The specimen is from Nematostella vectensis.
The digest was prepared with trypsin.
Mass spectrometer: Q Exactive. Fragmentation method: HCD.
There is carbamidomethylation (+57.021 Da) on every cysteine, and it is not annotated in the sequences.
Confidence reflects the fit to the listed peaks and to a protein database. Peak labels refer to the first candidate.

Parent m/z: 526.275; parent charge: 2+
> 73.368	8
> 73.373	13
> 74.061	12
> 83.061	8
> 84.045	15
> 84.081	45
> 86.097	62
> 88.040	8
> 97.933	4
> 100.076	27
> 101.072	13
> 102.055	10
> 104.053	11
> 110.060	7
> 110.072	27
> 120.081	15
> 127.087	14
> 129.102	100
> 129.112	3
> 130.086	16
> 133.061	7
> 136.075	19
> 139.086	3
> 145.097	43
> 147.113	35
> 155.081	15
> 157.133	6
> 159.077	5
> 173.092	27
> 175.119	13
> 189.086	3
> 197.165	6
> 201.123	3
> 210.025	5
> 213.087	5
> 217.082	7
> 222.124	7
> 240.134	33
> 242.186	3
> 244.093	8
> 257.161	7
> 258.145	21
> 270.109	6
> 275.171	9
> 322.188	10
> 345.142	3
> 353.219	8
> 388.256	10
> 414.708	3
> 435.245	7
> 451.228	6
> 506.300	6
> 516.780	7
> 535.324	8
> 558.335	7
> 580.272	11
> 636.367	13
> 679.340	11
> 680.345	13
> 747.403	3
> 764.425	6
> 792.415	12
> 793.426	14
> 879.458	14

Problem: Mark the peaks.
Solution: 147.113 (y(1)), 275.171 (y(2)), 388.256 (y(3)), 535.324 (y(4)), 636.367 (y(5)), 764.425 (y(6)), 879.458 (y(7)), 173.092 (b(2)), 129.102 (y(1)-H2O), 130.086 (y(1)-NH3), 257.161 (y(2)-H2O), 258.145 (y(2)-NH3), 747.403 (y(6)-NH3), 155.081 (b(2)-H2O), 270.109 (b(3)-H2O), 145.097 (a(2)), 345.142 (TDQ internal), 74.061 (imm T), 84.045 (imm Q-NH3), 84.081 (imm K-NH3), 86.097 (imm L/I), 88.040 (imm D), 101.072 (imm Q), 120.081 (imm F)

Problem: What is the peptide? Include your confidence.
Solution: {"ATDQTFLQK": "99%"}

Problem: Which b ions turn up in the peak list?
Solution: b2.